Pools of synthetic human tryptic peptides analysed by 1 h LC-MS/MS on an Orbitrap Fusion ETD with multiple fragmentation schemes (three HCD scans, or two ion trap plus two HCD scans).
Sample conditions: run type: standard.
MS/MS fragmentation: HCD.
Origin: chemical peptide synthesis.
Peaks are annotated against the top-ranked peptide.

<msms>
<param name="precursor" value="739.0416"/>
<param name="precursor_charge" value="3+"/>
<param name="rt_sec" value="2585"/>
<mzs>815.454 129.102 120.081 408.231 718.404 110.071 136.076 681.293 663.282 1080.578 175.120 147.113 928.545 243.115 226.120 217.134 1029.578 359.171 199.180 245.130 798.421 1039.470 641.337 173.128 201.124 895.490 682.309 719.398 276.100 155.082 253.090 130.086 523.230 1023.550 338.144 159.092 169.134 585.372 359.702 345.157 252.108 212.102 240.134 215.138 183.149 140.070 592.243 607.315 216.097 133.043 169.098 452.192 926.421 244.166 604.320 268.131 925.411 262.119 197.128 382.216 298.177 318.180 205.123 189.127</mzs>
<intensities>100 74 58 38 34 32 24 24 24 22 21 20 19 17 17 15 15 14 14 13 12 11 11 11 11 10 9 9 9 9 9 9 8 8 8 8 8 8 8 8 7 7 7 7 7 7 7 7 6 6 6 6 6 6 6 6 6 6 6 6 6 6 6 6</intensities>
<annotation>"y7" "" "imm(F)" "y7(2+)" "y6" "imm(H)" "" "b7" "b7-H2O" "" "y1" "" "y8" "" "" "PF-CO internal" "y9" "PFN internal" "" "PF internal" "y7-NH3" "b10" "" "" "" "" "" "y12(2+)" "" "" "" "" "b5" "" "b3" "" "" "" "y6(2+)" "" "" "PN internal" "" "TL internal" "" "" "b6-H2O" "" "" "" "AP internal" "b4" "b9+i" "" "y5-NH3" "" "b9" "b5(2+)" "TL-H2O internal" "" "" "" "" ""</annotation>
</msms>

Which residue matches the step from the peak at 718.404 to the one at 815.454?
Measured gap 97.050 versus residue mass 97.053: a match to proline (P).

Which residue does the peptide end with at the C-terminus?
Arginine (R)

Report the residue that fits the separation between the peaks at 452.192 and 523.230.
For a gap of 71.038, the match is alanine (A), with residue mass 71.037.

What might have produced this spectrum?
EAHNASAPFNFTLPPNFGKR (very strong, 99%)

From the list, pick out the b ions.
b3, b4, b5, b7, b9 and b10.

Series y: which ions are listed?
y1, y6, y7, y8, y9 and y12.